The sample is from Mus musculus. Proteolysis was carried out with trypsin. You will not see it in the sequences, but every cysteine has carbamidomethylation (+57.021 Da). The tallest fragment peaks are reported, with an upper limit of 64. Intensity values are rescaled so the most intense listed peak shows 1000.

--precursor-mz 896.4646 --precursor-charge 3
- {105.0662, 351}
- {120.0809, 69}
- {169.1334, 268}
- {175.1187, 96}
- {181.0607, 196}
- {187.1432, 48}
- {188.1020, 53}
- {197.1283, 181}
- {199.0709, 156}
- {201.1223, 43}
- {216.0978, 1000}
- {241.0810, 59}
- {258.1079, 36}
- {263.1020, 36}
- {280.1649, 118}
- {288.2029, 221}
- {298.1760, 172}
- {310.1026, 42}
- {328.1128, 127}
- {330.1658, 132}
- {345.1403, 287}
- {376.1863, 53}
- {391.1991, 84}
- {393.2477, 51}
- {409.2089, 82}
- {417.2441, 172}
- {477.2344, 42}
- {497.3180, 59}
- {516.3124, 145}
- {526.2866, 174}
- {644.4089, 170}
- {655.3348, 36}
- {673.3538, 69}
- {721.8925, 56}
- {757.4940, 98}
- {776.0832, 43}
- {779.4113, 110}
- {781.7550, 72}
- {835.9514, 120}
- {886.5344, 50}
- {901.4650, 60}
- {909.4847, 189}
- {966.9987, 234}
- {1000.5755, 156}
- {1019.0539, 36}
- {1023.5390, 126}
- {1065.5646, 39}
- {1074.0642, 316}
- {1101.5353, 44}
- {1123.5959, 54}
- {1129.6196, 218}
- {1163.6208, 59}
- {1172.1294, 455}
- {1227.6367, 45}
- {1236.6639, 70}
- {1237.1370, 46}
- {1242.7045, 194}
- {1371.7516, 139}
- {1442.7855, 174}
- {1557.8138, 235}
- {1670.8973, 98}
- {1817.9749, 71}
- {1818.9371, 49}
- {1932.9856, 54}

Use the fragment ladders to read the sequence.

The neutral mass calculated from the precursor m/z 896.4646 and charge 3+ is 2686.372 Da.

From a start of water plus a proton (19.018), the y ions read from the C-terminal end:
y1 175.1187: +156.1009 = R
y2 288.2029: +113.0842 = L/I
y3 417.2441: +129.0412 = E
y4 516.3124: +99.0683 = V
y5 644.4089: +128.0965 = K
y6 757.4940: +113.0851 = L/I
y7 886.5344: +129.0404 = E
y8 1000.5755: +114.0411 = N
y9 1129.6196: +129.0441 = E
y10 1242.7045: +113.0849 = L/I
y11 1371.7516: +129.0471 = E
y12 1442.7855: +71.0339 = A
y13 1557.8138: +115.0283 = D
y14 1670.8973: +113.0835 = L/I
y15 1817.9749: +147.0776 = F
y16 1932.9856: +115.0107 = D
End of the y ladder to MH+: 754.39 = a gap that this step does not resolve

Reading from the N-terminal end, the b series starts at a proton (1.007):
b2 216.0978: +215.0905 = tentatively N + T, or Q + S, order unknown
b3 345.1403: +129.0425 = E

Joining the ladders at b 345.1403 and y 1932.9856: 410.26 = a gap that this step does not resolve

From these steps alone: [215.0905]E[410.26]DFLDAELENELKVELR. L stands for leucine or isoleucine, which have the same mass.

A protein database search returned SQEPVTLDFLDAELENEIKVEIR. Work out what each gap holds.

SQ weighs 215.091, for the gap of 215.0905.
PVTL weighs 410.253, for the gap of 410.26.
Peptide mass: 2686.370 Da (calculated).

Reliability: firm
Identified fragments:
120.0809  Imm-F
169.1334  int PV-CO
175.1187  y1
188.1020  a2
197.1283  int PV
199.0709  b2-NH3
201.1223  int VT
216.0978  b2
258.1079  int QE
263.1020  int DF
280.1649  int PVT-H2O
288.2029  y2
298.1760  int PVT
328.1128  b3-NH3
330.1658  int TLD
345.1403  b3
376.1863  int LDF
417.2441  y3
477.2344  int TLDF
516.3124  y4
526.2866  int PVTLD
644.4089  y5
673.3538  int PVTLDF
721.8925  y12 2+
757.4940  y6
779.4113  y13 2+
781.7550  y20 3+
835.9514  y14 2+
886.5344  y7
909.4847  y15 2+
966.9987  y16 2+
1000.5755  y8
1023.5390  y17 2+
1074.0642  y18 2+
1123.5959  y19 2+
1129.6196  y9
1163.6208  y20-NH3 2+
1172.1294  y20 2+
1227.6367  y21-H2O 2+
1242.7045  y10
1371.7516  y11
1442.7855  y12
1557.8138  y13
1670.8973  y14
1817.9749  y15
1932.9856  y16